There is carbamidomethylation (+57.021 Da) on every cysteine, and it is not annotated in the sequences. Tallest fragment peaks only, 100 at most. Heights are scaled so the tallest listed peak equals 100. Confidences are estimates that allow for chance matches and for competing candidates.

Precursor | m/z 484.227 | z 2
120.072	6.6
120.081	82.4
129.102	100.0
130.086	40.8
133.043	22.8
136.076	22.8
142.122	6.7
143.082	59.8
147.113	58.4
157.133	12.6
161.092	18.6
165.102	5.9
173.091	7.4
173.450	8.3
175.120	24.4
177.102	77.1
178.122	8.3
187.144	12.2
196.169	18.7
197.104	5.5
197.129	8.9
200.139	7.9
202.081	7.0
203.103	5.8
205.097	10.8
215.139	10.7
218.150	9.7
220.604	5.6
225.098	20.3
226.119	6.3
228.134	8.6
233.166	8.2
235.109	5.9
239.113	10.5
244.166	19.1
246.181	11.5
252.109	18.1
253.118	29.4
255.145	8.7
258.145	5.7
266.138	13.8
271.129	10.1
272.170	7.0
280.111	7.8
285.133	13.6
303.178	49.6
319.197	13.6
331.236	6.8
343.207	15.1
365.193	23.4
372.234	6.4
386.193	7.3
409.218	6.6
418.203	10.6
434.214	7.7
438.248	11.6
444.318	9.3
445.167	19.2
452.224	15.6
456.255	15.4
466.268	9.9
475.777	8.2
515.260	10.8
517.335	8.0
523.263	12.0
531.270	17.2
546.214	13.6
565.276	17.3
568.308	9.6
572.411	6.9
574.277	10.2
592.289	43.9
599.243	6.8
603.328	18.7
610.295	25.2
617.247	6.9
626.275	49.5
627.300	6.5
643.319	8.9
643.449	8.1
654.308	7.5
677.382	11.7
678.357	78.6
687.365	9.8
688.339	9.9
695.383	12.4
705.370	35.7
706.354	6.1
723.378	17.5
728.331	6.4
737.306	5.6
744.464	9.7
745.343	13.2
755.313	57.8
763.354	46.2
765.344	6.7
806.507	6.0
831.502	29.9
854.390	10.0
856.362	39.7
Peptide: GFCFHTAK (high, 99%)
Modified residues: only the fixed ones
Molecular formula: C44H62N12O11S
Calculated monoisotopic mass: 966.4382 Da
Intensity explained: 31%
Backbone bonds with an ion: 6 of 7
Protein: S-adenosylmethionine-dependent nucleotide dehydratase RSAD2 (RSAD2, Q8WXG1)
Taxon: Homo sapiens
Specificity: one end was not made by the enzyme
Annotated peaks: 147.113: y1; 218.150: y2; 319.197: y3; 456.255: y4; 603.328: y5; 763.354: y6; 205.097: b2; 129.102: y1-H2O; 130.086: y1-NH3; 200.139: y2-H2O; 438.248: y4-H2O; 745.343: y6-H2O; 177.102: a2; 445.167: internal CFH; 546.214: internal CFHT; 120.081: imm F; 133.043: imm C(cam)

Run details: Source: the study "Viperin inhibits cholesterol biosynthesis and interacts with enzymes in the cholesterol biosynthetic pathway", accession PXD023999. The biological source of the sample is Homo sapiens. Digestion was done with trypsin. Peptides were fragmented with HCD and the spectra were recorded on Orbitrap Fusion.